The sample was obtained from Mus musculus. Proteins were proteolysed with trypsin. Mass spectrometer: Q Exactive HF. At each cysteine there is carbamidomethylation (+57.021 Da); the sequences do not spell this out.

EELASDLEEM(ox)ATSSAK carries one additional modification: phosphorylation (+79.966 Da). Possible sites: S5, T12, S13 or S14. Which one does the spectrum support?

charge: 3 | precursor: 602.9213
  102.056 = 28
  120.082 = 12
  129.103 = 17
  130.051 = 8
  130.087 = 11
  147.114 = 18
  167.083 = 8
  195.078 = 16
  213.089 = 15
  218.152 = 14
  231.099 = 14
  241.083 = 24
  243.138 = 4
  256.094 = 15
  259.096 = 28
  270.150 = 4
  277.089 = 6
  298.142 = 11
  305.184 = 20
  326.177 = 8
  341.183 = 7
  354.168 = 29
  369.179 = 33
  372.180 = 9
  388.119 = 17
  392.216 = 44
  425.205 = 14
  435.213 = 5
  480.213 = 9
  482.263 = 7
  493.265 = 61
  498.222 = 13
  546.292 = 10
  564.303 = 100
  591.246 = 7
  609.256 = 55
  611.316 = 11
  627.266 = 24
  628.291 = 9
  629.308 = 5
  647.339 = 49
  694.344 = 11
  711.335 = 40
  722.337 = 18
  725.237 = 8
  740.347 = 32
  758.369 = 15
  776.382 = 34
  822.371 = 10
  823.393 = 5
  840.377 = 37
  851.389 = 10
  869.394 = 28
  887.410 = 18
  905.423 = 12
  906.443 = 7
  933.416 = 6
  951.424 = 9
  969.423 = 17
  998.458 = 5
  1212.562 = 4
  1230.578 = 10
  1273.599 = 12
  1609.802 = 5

S5 carries the modification: EELAS(ph)DLEEM(ox)ATSSAK. A modification at S5 accounts for y5 at 493.265, y6 at 564.303 and y7 at 711.335, whereas one at T12 does not. With the modification on S5 there is a fit to y4 at 392.216, y5 at 493.265 and y6 at 564.303; with it on S13 there is not. The evidence from y4 at 392.216, y5 at 493.265 and y6 at 564.303 fits S5 and not S14.

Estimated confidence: 0.99
Ion assignments: 147.11 -> y1, 218.15 -> y2, 305.18 -> y3, 392.22 -> y4, 493.27 -> y5, 564.30 -> y6, 711.34 -> y7, 840.38 -> y8, 969.42 -> y9, 259.10 -> b2, 372.18 -> b3, 725.24 -> b6, 129.10 -> y1-H2O, 130.09 -> y1-NH3, 546.29 -> y6-H2O, 647.34 -> y7-CH4SO, 776.38 -> y8-CH4SO, 822.37 -> y8-H2O, 905.42 -> y9-CH4SO, 951.42 -> y9-H2O, 241.08 -> b2-H2O, 354.17 -> b3-H2O, 425.21 -> b4-H2O, 627.27 -> b6-H3PO4, 740.35 -> b7-H3PO4, 869.39 -> b8-H3PO4, 102.06 -> a1, 231.10 -> a2, 277.09 -> internal EM(ox)